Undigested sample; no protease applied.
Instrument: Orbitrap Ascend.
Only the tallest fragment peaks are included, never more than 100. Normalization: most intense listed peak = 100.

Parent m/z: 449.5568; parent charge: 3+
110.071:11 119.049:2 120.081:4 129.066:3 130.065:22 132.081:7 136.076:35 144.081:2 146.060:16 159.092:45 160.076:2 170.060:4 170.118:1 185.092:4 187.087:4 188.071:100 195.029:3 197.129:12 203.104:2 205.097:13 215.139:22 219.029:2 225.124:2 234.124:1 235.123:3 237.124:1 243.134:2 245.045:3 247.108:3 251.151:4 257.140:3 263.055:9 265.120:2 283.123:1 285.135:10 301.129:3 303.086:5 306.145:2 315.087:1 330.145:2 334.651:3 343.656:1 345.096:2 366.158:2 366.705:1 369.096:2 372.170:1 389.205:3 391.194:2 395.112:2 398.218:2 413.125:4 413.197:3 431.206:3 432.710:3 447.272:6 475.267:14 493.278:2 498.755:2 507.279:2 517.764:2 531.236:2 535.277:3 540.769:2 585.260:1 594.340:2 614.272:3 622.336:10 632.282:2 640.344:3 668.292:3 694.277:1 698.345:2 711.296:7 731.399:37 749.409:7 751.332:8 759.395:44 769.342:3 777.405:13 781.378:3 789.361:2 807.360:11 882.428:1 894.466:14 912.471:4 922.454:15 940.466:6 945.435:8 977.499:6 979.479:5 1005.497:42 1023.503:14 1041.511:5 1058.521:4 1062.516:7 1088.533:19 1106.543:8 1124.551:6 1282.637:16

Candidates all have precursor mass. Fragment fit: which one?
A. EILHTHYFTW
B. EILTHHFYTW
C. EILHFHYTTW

Candidate C. Count of matched b and y ions: 5 for A, 4 for B and 9 for C.

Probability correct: 0.99
Marked peaks:
- 205.097: y1
- 306.145: y2
- 243.134: b2
- 493.278: b4
- 640.344: b5
- 777.405: b6
- 389.205: b6(2+)
- 940.466: b7
- 1041.511: b8
- 187.087: y1-H2O
- 225.124: b2-H2O
- 475.267: b4-H2O
- 622.336: b5-H2O
- 759.395: b6-H2O
- 922.454: b7-H2O
- 1023.503: b8-H2O
- 1124.551: b9-H2O
- 215.139: a2
- 749.409: a6
- 912.471: a7
- 398.218: internal-LHF
- 535.277: internal-LHFH
- 585.260: internal-HFHY
- 110.071: immonium H
- 120.081: immonium F
- 136.076: immonium Y
- 159.092: immonium W